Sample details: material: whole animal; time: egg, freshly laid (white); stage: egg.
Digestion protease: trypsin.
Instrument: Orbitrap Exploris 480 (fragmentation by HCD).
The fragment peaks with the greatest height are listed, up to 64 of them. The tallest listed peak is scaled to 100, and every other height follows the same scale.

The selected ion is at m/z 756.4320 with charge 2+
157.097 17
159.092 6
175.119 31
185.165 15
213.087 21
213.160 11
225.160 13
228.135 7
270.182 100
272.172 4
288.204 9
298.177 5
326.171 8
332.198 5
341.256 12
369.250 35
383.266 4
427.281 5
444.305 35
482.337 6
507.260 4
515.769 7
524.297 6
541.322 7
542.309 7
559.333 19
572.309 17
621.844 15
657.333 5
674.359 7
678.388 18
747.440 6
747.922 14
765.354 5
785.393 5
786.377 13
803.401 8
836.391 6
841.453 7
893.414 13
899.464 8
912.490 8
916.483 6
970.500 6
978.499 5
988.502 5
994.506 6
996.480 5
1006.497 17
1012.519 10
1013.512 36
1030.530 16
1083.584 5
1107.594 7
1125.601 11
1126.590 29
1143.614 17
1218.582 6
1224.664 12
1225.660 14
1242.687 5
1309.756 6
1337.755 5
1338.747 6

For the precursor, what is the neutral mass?
In daltons, 1510.849, from (m/z − 1.00728) × 2.

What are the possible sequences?
- GVLVINIEDDRIR: confident

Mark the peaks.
{"b2": 157.10, "y1": 175.12, "VL-CO internal": 185.17, "VL internal": 213.16, "IN internal": 228.14, "b3": 270.18, "y2": 288.20, "a4": 341.26, "b4": 369.25, "y3-NH3": 427.28, "y3": 444.31, "b5": 482.34, "y8-NH3++": 507.26, "y8++": 515.77, "y4-H2O": 541.32, "y4-NH3": 542.31, "y4": 559.33, "y9++": 572.31, "y10++": 621.84, "y5-NH3": 657.33, "y5": 674.36, "y11++": 678.39, "precursor-NH3++": 747.92, "y6-H2O": 785.39, "y6-NH3": 786.38, "y6": 803.40, "y7-NH3": 899.46, "y7": 916.48, "y8-H2O": 1012.52, "y8-NH3": 1013.51, "y8": 1030.53, "y9-H2O": 1125.60, "y9-NH3": 1126.59, "y9": 1143.61, "b11": 1224.66, "y10-NH3": 1225.66, "y10": 1242.69, "a12": 1309.76, "b12": 1337.76, "y11-NH3": 1338.75}

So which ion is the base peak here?
At m/z 270.182: b3, corresponding to the first 3 residues (GVL), charge 1+.

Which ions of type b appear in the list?
b2, b3, b4, b5, b11 and b12.